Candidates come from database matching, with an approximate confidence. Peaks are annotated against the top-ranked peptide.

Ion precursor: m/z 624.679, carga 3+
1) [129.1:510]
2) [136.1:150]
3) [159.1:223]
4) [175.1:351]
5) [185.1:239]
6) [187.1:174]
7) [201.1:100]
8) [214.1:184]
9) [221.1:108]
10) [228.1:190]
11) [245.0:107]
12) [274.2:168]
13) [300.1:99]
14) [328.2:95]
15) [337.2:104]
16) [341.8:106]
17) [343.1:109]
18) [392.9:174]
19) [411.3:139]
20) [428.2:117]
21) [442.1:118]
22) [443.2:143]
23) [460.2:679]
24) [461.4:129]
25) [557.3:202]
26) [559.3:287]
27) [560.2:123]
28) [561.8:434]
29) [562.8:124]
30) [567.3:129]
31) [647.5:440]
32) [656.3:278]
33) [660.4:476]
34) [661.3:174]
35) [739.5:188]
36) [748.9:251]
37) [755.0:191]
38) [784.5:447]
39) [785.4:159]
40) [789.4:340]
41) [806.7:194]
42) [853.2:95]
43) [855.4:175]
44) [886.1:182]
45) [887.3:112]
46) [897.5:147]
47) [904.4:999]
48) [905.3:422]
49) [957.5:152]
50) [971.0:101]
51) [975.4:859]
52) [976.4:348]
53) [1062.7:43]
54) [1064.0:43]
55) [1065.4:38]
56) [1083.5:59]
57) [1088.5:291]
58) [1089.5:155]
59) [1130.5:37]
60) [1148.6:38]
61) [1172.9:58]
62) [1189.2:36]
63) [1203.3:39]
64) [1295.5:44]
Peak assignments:
175.1 → y1+ +R
274.2 → y2+ +V
460.2 → y3+ +W
559.3 → y4+ +V
660.4 → y5+ +T
789.4 → y6+ +E
904.4 → y7+ +D
975.4 → y8+ +A
1088.5 → y9+ +I
228.1 → b2+ +VK
343.1 → b3+ +D
557.3 → b5+ +LT
656.3 → b6+ +V
784.5 → b7+ +Q
392.9 → b7++
897.5 → b8+ +I
1083.5 → b10+ +AD
443.2 → y3-NH3+
1065.4 → b10-H2O+
1295.5 → b12-H2O+
428.2 → a4+
159.1 → immonium W
560.2 → y4+ isotope
661.3 → y5+ isotope
785.4 → b7+ isotope
905.3 → y7+ isotope
976.4 → y8+ isotope
1089.5 → y9+ isotope
Match: VKDLTVQIADETVWVR, 99%
Mods: none | Precursor neutral mass: 1871.015 Da | Order not fixed by the main ion series: V1-K2, L4-T5

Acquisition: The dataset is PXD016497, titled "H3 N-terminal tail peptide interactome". This one is from Xenopus laevis. Experimental condition: material: egg extract; extract: biotinylated H3.3 N-terminal tail peptide pull-down, streptavidin beads. Proteins were proteolysed with trypsin. Acquired on Orbitrap Fusion with HCD. Expect fragment mass errors of up to 0.5 m/z.